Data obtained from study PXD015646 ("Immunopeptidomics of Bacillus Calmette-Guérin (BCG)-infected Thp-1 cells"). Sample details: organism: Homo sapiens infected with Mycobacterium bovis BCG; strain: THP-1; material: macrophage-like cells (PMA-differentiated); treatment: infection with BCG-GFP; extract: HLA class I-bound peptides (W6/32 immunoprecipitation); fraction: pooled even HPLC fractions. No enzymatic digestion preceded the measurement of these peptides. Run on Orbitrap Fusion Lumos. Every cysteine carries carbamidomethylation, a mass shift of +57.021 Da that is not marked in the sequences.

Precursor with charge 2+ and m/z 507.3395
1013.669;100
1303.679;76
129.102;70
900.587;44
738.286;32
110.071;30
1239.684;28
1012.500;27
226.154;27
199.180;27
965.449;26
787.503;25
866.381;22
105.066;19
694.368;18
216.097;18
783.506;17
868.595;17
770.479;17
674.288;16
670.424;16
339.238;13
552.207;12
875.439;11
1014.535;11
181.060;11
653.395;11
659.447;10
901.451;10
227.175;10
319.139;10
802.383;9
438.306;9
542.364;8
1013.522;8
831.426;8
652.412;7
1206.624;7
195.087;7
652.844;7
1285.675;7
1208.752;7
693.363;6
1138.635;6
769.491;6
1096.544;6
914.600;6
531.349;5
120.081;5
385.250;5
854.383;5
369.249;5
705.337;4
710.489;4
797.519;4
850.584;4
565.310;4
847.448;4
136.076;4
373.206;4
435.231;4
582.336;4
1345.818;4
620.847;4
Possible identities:
  ILQKKVSVV (prob. 99%)
Mods: none
Theoretical neutral mass: 1012.6645 Da
Precursor mass error: -0.0 ppm
Intensity explained: 26%
Bond coverage: 6 of 8
From protein: Integrin alpha-X (ITGAX, P20702)
Protein positions: 1059-1067
Observed mass: 1012.664 Da
Identified fragments:
531.35: y5+
659.45: y6+
787.50: y7+
900.59: y8+
227.18: b2+
710.49: b6+
797.52: b7+
769.49: y7-H2O+
770.48: y7-NH3+
199.18: a2+
1013.67: p+